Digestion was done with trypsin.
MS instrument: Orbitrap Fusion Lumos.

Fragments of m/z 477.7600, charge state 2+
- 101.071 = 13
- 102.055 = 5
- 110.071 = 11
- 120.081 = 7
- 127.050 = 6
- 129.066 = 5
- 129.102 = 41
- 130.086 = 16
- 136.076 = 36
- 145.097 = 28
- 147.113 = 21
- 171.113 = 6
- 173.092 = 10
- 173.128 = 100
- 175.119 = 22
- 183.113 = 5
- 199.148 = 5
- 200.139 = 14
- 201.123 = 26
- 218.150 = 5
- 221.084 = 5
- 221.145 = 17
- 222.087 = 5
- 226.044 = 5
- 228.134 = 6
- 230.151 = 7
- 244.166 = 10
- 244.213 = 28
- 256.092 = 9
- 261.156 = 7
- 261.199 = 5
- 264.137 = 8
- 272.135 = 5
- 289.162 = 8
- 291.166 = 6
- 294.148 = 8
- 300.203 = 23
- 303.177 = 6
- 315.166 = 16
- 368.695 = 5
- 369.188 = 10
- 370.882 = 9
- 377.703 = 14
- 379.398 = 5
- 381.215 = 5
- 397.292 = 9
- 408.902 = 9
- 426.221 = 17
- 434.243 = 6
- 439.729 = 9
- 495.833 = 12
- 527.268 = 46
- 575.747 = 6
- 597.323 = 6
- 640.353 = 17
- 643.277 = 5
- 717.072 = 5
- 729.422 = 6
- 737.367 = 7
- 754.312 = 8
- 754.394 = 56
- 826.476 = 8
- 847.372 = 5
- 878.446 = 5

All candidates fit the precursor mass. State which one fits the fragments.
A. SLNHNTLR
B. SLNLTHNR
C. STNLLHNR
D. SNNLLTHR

Best fit: B

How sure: secure, 99%
Marked peaks: 110.071 -> imm H; 173.128 -> a2+; 175.119 -> y1+; 183.113 -> b2-H2O+; 200.139 -> LN-CO internal; 201.123 -> b2+; 228.134 -> LN internal; 264.137 -> y4++; 272.135 -> y2-NH3+; 289.162 -> y2+; 315.166 -> b3+; 368.695 -> y6-H2O++; 369.188 -> y6-NH3++; 377.703 -> y6++; 426.221 -> y3+; 434.243 -> y7++; 527.268 -> y4+; 640.353 -> y5+; 737.367 -> y6-NH3+; 754.394 -> y6+